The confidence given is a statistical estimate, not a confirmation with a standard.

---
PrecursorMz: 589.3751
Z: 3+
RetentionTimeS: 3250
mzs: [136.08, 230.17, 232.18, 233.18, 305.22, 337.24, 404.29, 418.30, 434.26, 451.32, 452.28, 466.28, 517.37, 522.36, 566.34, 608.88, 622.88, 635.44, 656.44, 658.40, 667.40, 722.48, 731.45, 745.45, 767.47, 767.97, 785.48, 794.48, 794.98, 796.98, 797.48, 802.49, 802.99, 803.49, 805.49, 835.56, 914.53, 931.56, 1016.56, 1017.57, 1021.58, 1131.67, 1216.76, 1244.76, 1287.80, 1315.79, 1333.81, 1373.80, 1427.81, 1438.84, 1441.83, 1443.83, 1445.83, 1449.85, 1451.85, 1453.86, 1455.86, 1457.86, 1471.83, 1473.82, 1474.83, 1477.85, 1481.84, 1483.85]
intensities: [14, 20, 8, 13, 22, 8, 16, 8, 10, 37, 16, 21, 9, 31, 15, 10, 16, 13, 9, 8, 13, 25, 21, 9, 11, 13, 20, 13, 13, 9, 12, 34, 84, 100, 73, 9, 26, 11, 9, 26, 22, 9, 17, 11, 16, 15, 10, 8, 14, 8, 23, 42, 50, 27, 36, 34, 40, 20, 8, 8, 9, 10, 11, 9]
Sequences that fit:
1. [TMTpro]-VLREEISLAK[TMTpro] [near certain, 99%]
Molecular formula: C67[13C]14H142N16[15N]4O22
Calculated monoisotopic mass: 1765.0959 Da
Error: +4.3 ppm
Explained intensity: 28%
Bond coverage: 8 of 9
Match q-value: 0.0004
Species: Homo sapiens
Residues whose order the peaks leave open: none
Peaks accounted for: 451.32: y1 | 522.36: y2 | 635.44: y3 | 722.48: y4 | 835.56: y5 | 404.29: b1 | 517.37: b2 | 337.24: b3(2+) | 931.56: b5 | 466.28: b5(2+) | 1131.67: b7 | 566.34: b7(2+) | 1244.76: b8 | 622.88: b8(2+) | 1315.79: b9 | 658.40: b9(2+) | 656.44: b3-NH3 | 785.48: b4-NH3 | 914.53: b5-NH3 | 1216.76: a8 | 1287.80: a9 | 305.22: whole tag

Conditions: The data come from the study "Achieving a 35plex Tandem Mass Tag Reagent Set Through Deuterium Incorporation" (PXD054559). The biological source of the sample is Homo sapiens. Recorded for this sample: material: cells. Enzyme: trypsin. For these spectra the fragmentation method was HCD.